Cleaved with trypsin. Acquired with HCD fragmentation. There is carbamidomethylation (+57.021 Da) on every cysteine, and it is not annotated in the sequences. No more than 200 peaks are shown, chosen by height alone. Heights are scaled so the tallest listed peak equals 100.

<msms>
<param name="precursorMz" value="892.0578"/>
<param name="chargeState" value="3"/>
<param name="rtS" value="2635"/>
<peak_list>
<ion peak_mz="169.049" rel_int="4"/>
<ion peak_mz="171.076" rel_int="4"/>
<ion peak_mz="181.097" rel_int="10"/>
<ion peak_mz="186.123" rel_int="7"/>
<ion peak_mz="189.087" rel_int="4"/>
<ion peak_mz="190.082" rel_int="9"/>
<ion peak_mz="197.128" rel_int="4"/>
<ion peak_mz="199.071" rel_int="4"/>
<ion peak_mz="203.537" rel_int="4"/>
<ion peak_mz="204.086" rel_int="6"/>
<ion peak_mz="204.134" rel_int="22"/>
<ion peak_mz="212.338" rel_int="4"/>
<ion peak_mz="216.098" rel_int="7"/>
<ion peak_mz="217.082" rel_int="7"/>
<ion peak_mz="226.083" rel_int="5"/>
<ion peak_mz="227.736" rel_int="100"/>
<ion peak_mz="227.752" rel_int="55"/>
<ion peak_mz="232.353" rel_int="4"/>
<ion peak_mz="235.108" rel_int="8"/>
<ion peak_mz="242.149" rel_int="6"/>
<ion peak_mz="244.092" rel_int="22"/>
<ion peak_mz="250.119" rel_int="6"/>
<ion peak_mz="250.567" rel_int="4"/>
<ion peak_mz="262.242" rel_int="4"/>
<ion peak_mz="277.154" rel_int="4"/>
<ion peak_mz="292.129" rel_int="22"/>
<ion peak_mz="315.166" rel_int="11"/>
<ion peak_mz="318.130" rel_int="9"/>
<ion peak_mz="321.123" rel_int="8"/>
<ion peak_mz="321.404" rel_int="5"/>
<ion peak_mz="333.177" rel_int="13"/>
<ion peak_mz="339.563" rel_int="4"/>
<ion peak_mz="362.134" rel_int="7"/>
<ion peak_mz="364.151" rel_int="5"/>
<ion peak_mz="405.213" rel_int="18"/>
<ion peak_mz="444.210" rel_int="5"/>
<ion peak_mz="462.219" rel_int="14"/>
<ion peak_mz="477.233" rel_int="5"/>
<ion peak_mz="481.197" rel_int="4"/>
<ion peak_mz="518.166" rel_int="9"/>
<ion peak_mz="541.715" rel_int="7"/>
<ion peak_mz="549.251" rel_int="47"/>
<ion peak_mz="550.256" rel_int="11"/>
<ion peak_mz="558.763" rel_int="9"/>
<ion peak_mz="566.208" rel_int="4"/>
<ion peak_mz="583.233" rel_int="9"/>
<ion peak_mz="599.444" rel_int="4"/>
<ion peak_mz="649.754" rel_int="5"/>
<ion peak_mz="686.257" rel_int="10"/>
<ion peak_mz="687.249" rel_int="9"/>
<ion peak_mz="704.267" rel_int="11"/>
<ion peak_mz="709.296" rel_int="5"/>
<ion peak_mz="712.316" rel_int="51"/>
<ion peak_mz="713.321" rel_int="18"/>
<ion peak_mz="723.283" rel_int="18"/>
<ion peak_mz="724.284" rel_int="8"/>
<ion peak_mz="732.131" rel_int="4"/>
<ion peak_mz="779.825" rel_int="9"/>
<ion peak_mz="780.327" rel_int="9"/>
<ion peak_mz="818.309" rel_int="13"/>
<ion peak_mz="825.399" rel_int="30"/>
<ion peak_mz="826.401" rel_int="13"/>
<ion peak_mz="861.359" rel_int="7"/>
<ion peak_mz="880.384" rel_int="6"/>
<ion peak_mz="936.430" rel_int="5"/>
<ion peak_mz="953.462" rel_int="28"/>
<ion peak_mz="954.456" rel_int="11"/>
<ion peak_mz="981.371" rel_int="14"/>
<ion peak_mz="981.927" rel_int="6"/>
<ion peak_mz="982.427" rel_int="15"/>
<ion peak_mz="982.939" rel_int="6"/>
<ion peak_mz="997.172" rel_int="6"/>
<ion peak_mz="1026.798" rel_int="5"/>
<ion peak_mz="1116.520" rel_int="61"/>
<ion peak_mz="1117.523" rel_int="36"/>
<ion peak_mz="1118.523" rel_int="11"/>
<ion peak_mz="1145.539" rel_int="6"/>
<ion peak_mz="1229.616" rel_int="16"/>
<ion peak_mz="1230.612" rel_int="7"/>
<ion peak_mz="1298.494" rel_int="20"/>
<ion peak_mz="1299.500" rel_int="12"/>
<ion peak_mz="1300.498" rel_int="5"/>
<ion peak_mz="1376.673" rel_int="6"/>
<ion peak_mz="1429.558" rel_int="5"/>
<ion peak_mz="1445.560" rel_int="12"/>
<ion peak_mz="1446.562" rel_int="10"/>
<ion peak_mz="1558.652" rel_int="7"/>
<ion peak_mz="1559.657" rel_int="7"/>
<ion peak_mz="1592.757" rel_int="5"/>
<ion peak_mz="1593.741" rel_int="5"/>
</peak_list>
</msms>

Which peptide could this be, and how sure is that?
1) NENCSVNYTTDFIYQLYSEEGK: near certain

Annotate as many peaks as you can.
y2-H2O = 186.123; int. TD-CO = 189.087; int. TD-H2O = 199.071; y2 = 204.134; a2 = 216.098; int. TD = 217.082; b2-H2O = 226.083; int. QL = 242.149; b2 = 244.092; int. IY = 277.154; int. YQ = 292.129; y3-H2O = 315.166; int. TTD = 318.130; y3 = 333.177; int. TDF = 364.151; int. IYQ = 405.213; y4-H2O = 444.210; y4 = 462.219; y8²⁺ = 477.233; int. YTTD = 481.197; b4 = 518.166; y5 = 549.251; y5 iso1 = 550.256; y9²⁺ = 558.763; b6-H2O = 686.257; b6 = 704.267; y6 = 712.316; y6 iso1 = 713.321; b7 = 818.309; y7 = 825.399; y7 iso1 = 826.401; y8-NH3 = 936.430; y8 = 953.462; b8 = 981.371; y9 = 1116.520; y9 iso1 = 1117.523; y9 iso2 = 1118.523; b11 = 1298.494; b11 iso1 = 1299.500; b11 iso2 = 1300.498; y11 = 1376.673; b12 = 1445.560; b12 iso1 = 1446.562; b13 = 1558.652; b13 iso1 = 1559.657; y13 = 1592.757

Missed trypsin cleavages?
None present.

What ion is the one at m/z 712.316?
The ion y6 accounts for m/z 712.316: the last 6 residues (YSEEGK), charge 1+.

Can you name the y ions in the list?
y2, y3, y4, y5, y6, y7, y8, y9, y11 and y13.

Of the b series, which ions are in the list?
b2, b4, b6, b7, b8, b11, b12 and b13.